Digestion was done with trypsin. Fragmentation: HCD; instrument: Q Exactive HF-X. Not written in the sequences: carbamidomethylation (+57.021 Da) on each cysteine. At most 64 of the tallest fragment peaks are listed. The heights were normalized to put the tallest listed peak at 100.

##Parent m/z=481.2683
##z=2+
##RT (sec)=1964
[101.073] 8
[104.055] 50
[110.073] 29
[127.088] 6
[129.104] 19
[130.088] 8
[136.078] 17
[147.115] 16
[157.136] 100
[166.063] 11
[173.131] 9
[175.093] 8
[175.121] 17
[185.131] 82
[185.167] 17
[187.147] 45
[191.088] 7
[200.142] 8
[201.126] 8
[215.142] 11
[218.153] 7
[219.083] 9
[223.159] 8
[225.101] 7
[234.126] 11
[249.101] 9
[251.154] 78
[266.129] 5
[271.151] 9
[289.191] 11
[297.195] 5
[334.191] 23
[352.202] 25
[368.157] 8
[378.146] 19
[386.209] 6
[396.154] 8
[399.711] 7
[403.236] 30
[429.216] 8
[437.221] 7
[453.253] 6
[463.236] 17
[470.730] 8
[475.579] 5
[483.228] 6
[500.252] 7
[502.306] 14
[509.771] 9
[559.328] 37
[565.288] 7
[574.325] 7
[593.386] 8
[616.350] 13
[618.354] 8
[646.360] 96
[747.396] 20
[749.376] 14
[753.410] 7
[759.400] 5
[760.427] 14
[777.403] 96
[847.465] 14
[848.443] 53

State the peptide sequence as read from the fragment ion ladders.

Charge 2+ and m/z 481.2683 put the neutral mass of the precursor at 960.522 Da.

Reading the y ions from the C-terminus, with water plus a proton (19.018) as the start:
y1 147.115: +128.097 = K
y2 218.153: +71.038 = A
y3 289.191: +71.038 = A
y4 403.236: +114.045 = N
y5 502.306: +99.070 = V
y6 559.328: +57.022 = G
y7 646.360: +87.032 = S
y8 777.403: +131.043 = M
y9 848.443: +71.040 = A
Subtracting the last y ion from MH+: 113.09 = L/I

The peptide in the match is LAMSGVNAAK, at 960.506 Da by calculation. Caveat: nothing in these steps tells L from I.

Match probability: 99%
Ions assigned: y1+ 147.12 | y2+ 218.15 | y3+ 289.19 | y4+ 403.24 | y5+ 502.31 | y6+ 559.33 | y7+ 646.36 | y8+ 777.40 | y9+ 848.44 | b2+ 185.13 | y1-H2O+ 129.10 | y1-NH3+ 130.09 | y2-H2O+ 200.14 | y2-NH3+ 201.13 | y4-NH3+ 386.21 | y8-H2O+ 759.40 | a2+ 157.14 | internal-MS-CO 191.09 | internal-MS 219.08 | Imm-M 104.06